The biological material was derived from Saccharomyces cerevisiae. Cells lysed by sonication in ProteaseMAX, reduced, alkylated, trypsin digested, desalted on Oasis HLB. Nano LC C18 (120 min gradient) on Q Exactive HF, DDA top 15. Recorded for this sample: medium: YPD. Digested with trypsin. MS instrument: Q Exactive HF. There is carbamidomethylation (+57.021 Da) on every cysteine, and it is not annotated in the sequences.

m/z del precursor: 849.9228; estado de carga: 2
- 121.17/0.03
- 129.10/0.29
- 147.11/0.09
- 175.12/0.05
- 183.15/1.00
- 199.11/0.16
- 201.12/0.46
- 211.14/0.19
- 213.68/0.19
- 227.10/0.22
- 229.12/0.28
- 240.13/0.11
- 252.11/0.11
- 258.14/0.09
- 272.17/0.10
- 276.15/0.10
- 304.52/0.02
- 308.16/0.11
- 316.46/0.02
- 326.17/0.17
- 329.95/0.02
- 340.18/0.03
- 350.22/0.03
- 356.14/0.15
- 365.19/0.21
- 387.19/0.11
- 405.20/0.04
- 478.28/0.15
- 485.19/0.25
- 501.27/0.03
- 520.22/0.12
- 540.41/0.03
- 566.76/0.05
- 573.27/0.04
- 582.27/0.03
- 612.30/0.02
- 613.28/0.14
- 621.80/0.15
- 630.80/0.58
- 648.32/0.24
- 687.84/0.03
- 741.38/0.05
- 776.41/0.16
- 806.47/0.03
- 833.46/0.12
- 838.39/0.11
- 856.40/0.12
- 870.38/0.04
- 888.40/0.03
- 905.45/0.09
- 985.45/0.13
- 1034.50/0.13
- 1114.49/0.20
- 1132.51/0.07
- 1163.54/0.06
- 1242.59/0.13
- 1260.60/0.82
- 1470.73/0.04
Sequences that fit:
#1 EVPIPEEEKKDEEK	99%
Modifications: none; Error: -2.9 ppm; Matched intensity: 76%; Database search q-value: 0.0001
Matched peaks:
  147.11 y1 +K
  276.15 y2 +E
  405.20 y3 +E
  520.22 y4 +D
  648.32 y5 +K
  776.41 y6 +K
  905.45 y7 +E
  1034.50 y8 +E
  1163.54 y9 +E
  582.27 y9(2+)
  1260.60 y10 +P
  630.80 y10(2+)
  1470.73 y12 +PI
  229.12 b2 +EV
  326.17 b3 +P
  129.10 y1-H2O
  258.14 y2-H2O
  387.19 y3-H2O
  573.27 y9-H2O(2+)
  1242.59 y10-H2O
  621.80 y10-H2O(2+)
  308.16 b3-H2O
  201.12 a2
  183.15 int PI-CO
  199.11 int PE-CO
  211.14 int PI
  227.10 int PE
  340.18 int IPE
  356.14 int PEE
  485.19 int PEEE
  501.27 int EKKD
  613.28 int PEEEK
  741.38 int PEEEKK